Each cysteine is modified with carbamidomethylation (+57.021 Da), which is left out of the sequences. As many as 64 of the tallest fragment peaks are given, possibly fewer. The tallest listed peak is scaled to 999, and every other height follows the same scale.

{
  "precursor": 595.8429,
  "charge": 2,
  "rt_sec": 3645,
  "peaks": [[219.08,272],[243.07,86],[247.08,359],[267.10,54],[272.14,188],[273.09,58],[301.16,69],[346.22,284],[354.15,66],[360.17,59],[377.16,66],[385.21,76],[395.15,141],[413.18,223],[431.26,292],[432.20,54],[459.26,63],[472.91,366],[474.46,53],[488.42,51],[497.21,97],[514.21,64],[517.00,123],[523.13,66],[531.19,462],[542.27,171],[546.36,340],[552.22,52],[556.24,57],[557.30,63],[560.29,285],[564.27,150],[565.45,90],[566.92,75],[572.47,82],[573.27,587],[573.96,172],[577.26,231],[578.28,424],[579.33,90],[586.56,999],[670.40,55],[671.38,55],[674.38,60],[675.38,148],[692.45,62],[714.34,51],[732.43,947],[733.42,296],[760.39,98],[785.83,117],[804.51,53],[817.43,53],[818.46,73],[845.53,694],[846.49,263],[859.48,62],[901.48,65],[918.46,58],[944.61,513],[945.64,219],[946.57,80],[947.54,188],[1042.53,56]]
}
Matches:
* VFVLGEDVGKK 0.99
Precursor error: +0.5 ppm
Matched intensity: 54%
Bonds covered: 7 of 10
Protein's organism: Thermaerobacillus caldiproteolyticus
Residues whose order the peaks leave open: V1-F2, G9-K11
Fragment matches: a_2 = 219.08; b_2 = 247.08; b_3 = 346.22; y_4 = 431.26; y_4 isotope = 432.20; b_4 = 459.26; y_9 2+ = 472.91; a_5 = 488.42; y_5 = 546.36; prec-H2O 2+ = 586.56; y_6 = 675.38; y_7-H2O = 714.34; y_7 = 732.43; y_7 isotope = 733.42; b_7 = 760.39; y_8 = 845.53; y_8 isotope = 846.49; b_8 = 859.48; y_9 = 944.61; y_9 isotope = 945.64

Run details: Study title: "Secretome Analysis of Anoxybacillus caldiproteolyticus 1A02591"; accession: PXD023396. Derived from Thermaerobacillus caldiproteolyticus. Culture supernatant after 12 h at 55°C in casein medium; proteins precipitated with TCA/acetone, denatured in guanidine-HCl, reduced, alkylated, trypsin digested, ZipTip C18 desalted; LC-MS/MS on LTQ Orbitrap Elite. Sample details: strain: 1A02591; material: culture supernatant (secretome); medium: casein medium (0.3% casein, 0.2% yeast extract, artificial seawater, pH 7.5); time: 12 h growth at 55°C; extract: TCA/acetone precipitated proteins, trypsin digest; genome: JAEILW000000000. Protease: trypsin. Instrument used: LTQ Orbitrap Elite. Fragmentation used: CID. Fragment masses are of low resolution, good to about 0.5 m/z.